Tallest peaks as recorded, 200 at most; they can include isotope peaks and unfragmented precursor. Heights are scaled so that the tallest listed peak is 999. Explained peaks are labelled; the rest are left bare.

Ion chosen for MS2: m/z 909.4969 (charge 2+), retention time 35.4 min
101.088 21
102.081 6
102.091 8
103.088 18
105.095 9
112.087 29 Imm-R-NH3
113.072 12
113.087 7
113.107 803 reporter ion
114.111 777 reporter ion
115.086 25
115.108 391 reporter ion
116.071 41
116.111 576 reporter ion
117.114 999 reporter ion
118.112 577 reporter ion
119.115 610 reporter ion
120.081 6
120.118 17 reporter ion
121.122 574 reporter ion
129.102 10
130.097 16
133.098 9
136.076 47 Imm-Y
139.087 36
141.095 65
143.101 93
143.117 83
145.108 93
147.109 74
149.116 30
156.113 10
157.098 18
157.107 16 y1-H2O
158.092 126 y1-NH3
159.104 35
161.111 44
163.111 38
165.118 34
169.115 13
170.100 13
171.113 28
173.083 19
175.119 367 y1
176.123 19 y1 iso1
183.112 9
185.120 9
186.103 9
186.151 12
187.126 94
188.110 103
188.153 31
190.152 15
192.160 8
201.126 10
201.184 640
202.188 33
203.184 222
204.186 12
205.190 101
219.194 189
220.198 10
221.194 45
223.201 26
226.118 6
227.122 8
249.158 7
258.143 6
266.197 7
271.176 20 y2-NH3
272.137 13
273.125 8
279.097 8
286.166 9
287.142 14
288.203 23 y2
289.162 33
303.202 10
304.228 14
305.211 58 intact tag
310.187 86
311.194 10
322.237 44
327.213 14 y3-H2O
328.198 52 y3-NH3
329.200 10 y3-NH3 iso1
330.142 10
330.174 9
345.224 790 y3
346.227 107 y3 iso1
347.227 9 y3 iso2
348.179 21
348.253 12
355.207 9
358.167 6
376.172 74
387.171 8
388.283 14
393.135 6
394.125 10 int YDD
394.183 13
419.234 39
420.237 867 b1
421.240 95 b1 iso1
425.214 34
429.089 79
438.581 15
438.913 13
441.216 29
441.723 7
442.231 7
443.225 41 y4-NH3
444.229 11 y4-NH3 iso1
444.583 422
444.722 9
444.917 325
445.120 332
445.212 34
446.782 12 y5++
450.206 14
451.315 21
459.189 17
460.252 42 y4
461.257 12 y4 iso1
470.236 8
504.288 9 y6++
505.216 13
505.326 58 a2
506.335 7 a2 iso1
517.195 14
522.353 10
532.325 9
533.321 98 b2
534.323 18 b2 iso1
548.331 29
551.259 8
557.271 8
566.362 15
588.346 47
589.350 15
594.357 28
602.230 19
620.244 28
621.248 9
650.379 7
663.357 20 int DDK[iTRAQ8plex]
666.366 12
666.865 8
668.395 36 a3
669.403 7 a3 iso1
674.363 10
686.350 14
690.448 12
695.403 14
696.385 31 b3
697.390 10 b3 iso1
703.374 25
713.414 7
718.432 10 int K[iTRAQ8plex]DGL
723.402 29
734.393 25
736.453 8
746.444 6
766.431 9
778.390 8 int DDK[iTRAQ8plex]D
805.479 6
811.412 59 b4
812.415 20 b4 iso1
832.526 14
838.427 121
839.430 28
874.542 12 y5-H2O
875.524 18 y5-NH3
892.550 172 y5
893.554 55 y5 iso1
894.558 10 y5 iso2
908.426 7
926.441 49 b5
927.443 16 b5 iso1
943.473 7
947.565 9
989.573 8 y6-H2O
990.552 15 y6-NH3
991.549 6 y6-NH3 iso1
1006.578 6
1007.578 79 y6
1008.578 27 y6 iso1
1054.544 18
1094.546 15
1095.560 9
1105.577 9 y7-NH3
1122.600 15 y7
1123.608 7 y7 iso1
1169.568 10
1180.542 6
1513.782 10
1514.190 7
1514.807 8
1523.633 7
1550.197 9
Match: [iTRAQ8plex]-DLYDDK[iTRAQ8plex]DGLR
How sure: 99%
Lower-ranked matches: none found
Mods: an iTRAQ 8-plex tag on the N-terminus and an iTRAQ 8-plex tag on K6
Formula: C65[13C]14H128N20[15N]2O26
Calculated mass: 1816.9781 Da
Error: +0.7 ppm
Intensity explained: 64%
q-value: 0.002
Precursor neutral mass: 1816.979 Da
Order not shown by the fragments: none

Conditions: The sample is from Rattus rattus. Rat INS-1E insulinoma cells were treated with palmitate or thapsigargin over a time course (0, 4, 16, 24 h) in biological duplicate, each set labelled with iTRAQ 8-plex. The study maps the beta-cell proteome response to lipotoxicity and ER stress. The sample: material: INS-1E insulinoma cells; strain: INS-1E. The digestion used trypsin. Acquired on LTQ Orbitrap Velos with HCD.